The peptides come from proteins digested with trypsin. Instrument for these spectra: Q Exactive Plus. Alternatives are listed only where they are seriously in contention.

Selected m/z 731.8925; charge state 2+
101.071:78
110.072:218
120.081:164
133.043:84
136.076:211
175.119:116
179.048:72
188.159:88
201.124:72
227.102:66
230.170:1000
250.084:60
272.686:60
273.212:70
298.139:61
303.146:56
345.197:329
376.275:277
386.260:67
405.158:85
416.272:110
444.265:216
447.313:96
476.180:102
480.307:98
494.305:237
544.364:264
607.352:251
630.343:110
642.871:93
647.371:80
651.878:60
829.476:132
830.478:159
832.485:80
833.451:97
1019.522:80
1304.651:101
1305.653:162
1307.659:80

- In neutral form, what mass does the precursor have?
  First m/z − 1.00728, then × 2: 1461.770 Da.

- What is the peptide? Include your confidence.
  (tmt)-DVWK(tmt)PEAC(cam) - 99%

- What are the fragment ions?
  179.048 y_1 +C(cam)
250.084 y_2 +A
476.180 y_4 +PE
1019.522 y_6 +WK(tmt)
345.197 b_1 +(tmt)-D
444.265 b_2 +V
630.343 b_3 +W
494.305 b_4(2+) +K(tmt)
607.352 b_6(2+) +PE
642.871 b_7(2+) +A
416.272 a_2
298.139 internal PEA
133.043 imm(C(cam))
230.170 intact tag

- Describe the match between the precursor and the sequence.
  By calculation the m/z is 731.8919, which means an error of +0.9 ppm.